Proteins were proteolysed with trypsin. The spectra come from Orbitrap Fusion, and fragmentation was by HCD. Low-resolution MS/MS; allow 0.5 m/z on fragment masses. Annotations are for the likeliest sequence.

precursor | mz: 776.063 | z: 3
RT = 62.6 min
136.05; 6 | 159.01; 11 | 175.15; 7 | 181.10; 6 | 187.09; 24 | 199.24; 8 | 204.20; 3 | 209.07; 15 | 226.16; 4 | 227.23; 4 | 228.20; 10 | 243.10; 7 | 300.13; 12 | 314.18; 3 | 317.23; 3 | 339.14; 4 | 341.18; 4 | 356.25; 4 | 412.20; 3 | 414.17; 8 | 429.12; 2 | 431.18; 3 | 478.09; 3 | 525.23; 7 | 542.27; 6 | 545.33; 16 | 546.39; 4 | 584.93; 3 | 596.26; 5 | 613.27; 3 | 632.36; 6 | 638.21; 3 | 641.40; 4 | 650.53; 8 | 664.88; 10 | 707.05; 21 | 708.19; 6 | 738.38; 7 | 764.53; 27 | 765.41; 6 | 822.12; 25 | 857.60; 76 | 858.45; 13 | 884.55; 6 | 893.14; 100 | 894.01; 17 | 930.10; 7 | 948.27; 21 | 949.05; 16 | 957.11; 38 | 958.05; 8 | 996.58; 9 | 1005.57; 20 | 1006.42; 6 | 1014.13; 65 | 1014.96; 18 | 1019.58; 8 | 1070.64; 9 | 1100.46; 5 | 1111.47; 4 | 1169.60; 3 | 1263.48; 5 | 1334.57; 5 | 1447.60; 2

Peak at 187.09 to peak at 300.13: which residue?
The gap equals 113.04 and corresponds to leucine or isoleucine (L/I), which has a residue mass of 113.08.

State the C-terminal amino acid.
R (arginine).

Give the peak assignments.
175.15: y1 +R | 545.33: y4 +LKE | 650.53: y10^2+ | 707.05: y11^2+ +L | 764.53: y12^2+ +D | 822.12: y13^2+ +D | 857.60: y14^2+ +A | 893.14: y15^2+ +A | 957.11: y16^2+ +Q | 1014.13: y17^2+ +N | 1070.64: y18^2+ +L | 187.09: b2 +DA | 300.13: b3 +L | 542.27: b5 +NQ | 613.27: b6 +A | 641.40: y10-H2O^2+ | 525.23: b5-NH3 | 596.26: b6-NH3 | 159.01: a2 | 948.27: b17^2+ or y16-H2O^2+ | 546.39: y4 iso1

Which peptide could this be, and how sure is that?
DALNQAADDLNQRLQDLKER
Estimated probability: 0.99
Runners-up: n/a

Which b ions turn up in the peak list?
b2, b3, b5 and b6.

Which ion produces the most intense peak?
Ion: y15^2+. m/z: 893.14. Corresponds to the last 15 residues (AADDLNQRLQDLKER), charge 2+.

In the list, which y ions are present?
y1, y4, y10, y11, y12, y13, y14, y15, y16, y17 and y18.

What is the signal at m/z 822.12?
The signal at m/z 822.12 is annotated y13^2+: the last 13 residues (DDLNQRLQDLKER), charge 2+.